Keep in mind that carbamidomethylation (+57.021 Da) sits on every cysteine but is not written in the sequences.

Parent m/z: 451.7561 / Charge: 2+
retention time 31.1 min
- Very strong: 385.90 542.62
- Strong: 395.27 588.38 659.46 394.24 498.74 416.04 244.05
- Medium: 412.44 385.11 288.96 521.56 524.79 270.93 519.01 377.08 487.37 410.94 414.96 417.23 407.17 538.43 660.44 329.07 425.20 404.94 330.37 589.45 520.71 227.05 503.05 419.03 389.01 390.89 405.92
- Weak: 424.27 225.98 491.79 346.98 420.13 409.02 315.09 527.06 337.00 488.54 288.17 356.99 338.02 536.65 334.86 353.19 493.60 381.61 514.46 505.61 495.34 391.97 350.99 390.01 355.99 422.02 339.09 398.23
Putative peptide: DQATAKRL (prob. 99%)
PTMs: none
Calculated monoisotopic mass: 901.4981 Da
Share of listed intensity explained: 26%
Cleavages seen: 5 of 7
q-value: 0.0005
Protein match: Succinate dehydrogenase [ubiquinone] iron-sulfur subunit, mitochondrial (sdh2, P21911)
Position in protein: 226-233
Fragment annotation:
| m/z | ion |
|---|---|
| 588.38 | y(5) |
| 659.46 | y(6) |
| 394.24 | y(7)²⁺ |
| 416.04 | b(4) |
| 244.05 | b(2) |
| 487.37 | y(4) |
| 660.44 | y(6) isotope |
| 330.37 | y(6)²⁺ |
| 589.45 | y(5) isotope |
| 227.05 | b(2)-NH3 |
| 225.98 | b(2)-H2O |
| 315.09 | b(3) |
| 288.17 | y(2) |

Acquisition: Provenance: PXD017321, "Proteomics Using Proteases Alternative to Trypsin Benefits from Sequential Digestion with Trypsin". The analysed material came from Schizosaccharomyces pombe OY26. Conditions of this sample: strain: oy26; material: whole cell lysate; extract: in-gel digest with AspN. The digesting enzyme was Asp-N. The fragmentation method was CID, and the measurements were made on LTQ Orbitrap Elite. Fragments were measured at unit resolution, so match them within 0.5 m/z.